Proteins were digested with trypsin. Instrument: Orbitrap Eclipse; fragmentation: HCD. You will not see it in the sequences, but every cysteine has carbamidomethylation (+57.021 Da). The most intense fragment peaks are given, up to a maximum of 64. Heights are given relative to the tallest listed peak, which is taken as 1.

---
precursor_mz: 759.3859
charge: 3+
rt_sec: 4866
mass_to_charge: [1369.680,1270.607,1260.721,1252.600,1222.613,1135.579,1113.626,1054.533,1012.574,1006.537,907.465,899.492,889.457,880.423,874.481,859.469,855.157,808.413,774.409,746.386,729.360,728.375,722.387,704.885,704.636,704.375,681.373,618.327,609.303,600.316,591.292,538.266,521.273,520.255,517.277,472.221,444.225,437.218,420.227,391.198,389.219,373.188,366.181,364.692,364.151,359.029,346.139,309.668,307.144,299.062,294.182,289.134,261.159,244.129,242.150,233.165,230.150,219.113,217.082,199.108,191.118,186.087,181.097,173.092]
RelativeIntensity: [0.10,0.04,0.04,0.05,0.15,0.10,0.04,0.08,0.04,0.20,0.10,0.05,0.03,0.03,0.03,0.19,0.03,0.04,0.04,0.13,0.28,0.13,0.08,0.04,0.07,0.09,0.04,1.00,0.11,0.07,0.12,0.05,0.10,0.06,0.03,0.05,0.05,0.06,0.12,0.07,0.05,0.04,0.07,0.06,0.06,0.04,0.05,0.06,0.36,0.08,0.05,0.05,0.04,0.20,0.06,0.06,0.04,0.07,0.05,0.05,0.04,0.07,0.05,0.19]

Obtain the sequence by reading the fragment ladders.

A neutral mass of 2275.136 Da follows from the precursor at m/z 759.3859 with charge 3+.

We read the y series from the C-terminus, starting from water plus a proton (19.018):
y2 307.144: +288.126 = perhaps C(+57.02) + K (order unknown)
y3 420.227: +113.083 = L/I
y4 521.273: +101.046 = T
y5 618.327: +97.054 = P
y6 746.386: +128.059 = Q
y7 859.469: +113.083 = L/I
y8 1006.537: +147.068 = F
y9 1135.579: +129.042 = E
y10 1222.613: +87.034 = S
y11 1369.680: +147.067 = F
Subtract the last y ion from the whole peptide (MH+): 906.46 = a gap (residues unknown)

b ions: N-terminus first, starting mass one proton (1.007):
b2 173.092: +172.085 = perhaps A + T (order unknown)
b3 244.129: +71.037 = A
b4 391.198: +147.069 = F
b5 538.266: +147.068 = F
b6 609.303: +71.037 = A
b7 722.387: +113.084 = L/I
b9 907.465: +185.078 = perhaps A + N, or G + Q (order unknown)
b10 1054.533: +147.068 = F
b12 1270.607: +216.074 = perhaps D + T, or E + S (order unknown)

That gives {172.085}AFFAL{185.078}FSEFLQPTL{288.126}; these steps do not settle the rest. Leu and Ile weigh the same, so both are written L.

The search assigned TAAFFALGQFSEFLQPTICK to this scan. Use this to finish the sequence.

TA accounts for the 172.085 gap (calc. 172.085).
GQ accounts for the 185.078 gap (calc. 185.080).
C[Carbamidomethyl]K accounts for the 288.126 gap (calc. 288.126).
The whole peptide comes to 2275.135 Da, against 2275.136 measured.

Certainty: firm, 99%
Assignments:
  307.144 y2
  420.227 y3
  521.273 y4
  618.327 y5
  309.668 y5 2+
  746.386 y6
  859.469 y7
  1006.537 y8
  1135.579 y9
  1222.613 y10
  1369.680 y11
  173.092 b2
  244.129 b3
  391.198 b4
  538.266 b5
  609.303 b6
  722.387 b7
  907.465 b9
  1054.533 b10
  1270.607 b12
  289.134 y2-H2O
  600.316 y5-H2O
  728.375 y6-H2O
  729.360 y6-NH3
  364.692 y6-H2O 2+
  373.188 b4-H2O
  520.255 b5-H2O
  591.292 b6-H2O
  704.375 b7-H2O
  889.457 b9-H2O
  1252.600 b12-H2O
  181.097 internal PT-H2O
  186.087 internal GQ
  191.118 internal AF-CO
  199.108 internal PT
  217.082 internal SE
  219.113 internal AF
  233.165 internal FL-CO
  242.150 internal LQ
  261.159 internal FL
  346.139 internal FSE-H2O
  364.151 internal FSE
  366.181 internal AFF
  389.219 internal FLQ
  437.218 internal AAFF
  472.221 internal PTIC